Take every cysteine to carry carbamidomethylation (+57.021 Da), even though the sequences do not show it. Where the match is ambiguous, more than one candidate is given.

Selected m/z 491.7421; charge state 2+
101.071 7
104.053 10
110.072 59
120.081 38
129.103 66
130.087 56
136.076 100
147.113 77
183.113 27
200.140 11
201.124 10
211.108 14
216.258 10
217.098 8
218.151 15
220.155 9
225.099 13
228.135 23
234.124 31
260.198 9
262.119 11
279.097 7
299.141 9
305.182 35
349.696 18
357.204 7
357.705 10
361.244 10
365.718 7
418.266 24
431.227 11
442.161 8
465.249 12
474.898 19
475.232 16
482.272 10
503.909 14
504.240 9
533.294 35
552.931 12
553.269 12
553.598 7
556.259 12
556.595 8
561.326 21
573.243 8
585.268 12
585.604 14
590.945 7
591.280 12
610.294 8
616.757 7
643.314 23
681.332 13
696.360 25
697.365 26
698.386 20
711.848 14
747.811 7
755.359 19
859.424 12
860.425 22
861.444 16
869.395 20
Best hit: IGMAQYGSR
P(correct): 0.90
Mods: none; Calculated monoisotopic mass: 981.4702 Da; Mass error: -0.6 ppm; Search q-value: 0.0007; Protein match: Collagen alpha-5(VI) chain (Col6a5, A6H584); Stretches of unproven order: G2-M3, Q5-R9
Explained peaks:
101.071 7 immonium Q
104.053 10 immonium M
110.072 59 none
120.081 38 none
129.103 66 none
130.087 56 none
136.076 100 immonium Y
147.113 77 none
183.113 27 none
200.140 11 none
201.124 10 none
211.108 14 none
216.258 10 none
217.098 8 none
218.151 15 none
220.155 9 none
225.099 13 none
228.135 23 none
234.124 31 none
260.198 9 none
262.119 11 none
279.097 7 none
299.141 9 none
305.182 35 none
349.696 18 none
357.204 7 none
357.705 10 none
361.244 10 none
365.718 7 none
418.266 24 none
431.227 11 none
442.161 8 none
465.249 12 none
474.898 19 none
475.232 16 none
482.272 10 none
503.909 14 none
504.240 9 none
533.294 35 none
552.931 12 none
553.269 12 none
553.598 7 none
556.259 12 none
556.595 8 none
561.326 21 none
573.243 8 none
585.268 12 none
585.604 14 none
590.945 7 none
591.280 12 none
610.294 8 y5
616.757 7 none
643.314 23 none
681.332 13 y6
696.360 25 none
697.365 26 none
698.386 20 none
711.848 14 none
747.811 7 none
755.359 19 none
859.424 12 none
860.425 22 none
861.444 16 none
869.395 20 y8

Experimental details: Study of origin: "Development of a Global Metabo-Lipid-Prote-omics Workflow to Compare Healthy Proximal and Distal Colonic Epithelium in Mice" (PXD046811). Source organism: Mus musculus. The sample: genotype: wild type; health: healthy. The proteins had been digested by trypsin. Fragmentation: HCD; instrument: Q Exactive HF-X.